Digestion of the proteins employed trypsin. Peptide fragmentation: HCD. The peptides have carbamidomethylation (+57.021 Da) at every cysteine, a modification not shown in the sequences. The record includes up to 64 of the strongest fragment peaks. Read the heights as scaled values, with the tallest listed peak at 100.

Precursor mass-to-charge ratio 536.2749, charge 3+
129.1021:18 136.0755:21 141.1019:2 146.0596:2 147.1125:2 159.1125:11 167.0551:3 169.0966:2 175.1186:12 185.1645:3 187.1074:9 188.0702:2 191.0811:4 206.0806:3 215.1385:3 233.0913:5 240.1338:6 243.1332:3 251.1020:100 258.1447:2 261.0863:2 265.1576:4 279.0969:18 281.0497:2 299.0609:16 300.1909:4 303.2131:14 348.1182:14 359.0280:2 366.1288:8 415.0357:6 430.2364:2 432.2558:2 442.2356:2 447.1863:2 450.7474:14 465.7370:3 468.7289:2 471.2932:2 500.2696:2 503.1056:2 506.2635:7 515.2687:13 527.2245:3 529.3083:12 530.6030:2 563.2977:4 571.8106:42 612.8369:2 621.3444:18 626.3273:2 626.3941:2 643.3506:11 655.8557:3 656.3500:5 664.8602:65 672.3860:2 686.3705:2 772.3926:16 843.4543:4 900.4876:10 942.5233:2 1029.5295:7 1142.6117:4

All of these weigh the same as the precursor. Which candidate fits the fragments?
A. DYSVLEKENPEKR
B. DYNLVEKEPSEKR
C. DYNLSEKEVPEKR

Candidate A. Match counts for b and y ions: 17 for A, 5 for B and 7 for C.

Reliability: very strong, 99%
Labelled peaks: 136.08 = Y immonium; 159.11 = int SV-CO; 169.10 = int SV-H2O; 175.12 = y1; 187.11 = int SV; 215.14 = int LE-CO; 240.13 = int EK-H2O; 243.13 = int LE; 251.10 = a2; 258.14 = int EK; 261.09 = b2-H2O; 265.16 = y4 2+; 279.10 = b2; 300.19 = int SVL; 303.21 = y2; 348.12 = b3-H2O; 366.13 = b3; 432.26 = y3; 442.24 = y7-NH3 2+; 447.19 = b4-H2O; 450.75 = y7 2+; 500.27 = int LEKE; 506.26 = y8-H2O 2+; 515.27 = y8 2+; 529.31 = y4; 563.30 = y9-NH3 2+; 571.81 = y9 2+; 612.84 = y10-NH3 2+; 621.34 = y10 2+; 626.33 = y5-NH3; 643.35 = y5; 655.86 = y11-H2O 2+; 656.35 = y11-NH3 2+; 664.86 = y11 2+; 772.39 = y6; 900.49 = y7; 1029.53 = y8; 1142.61 = y9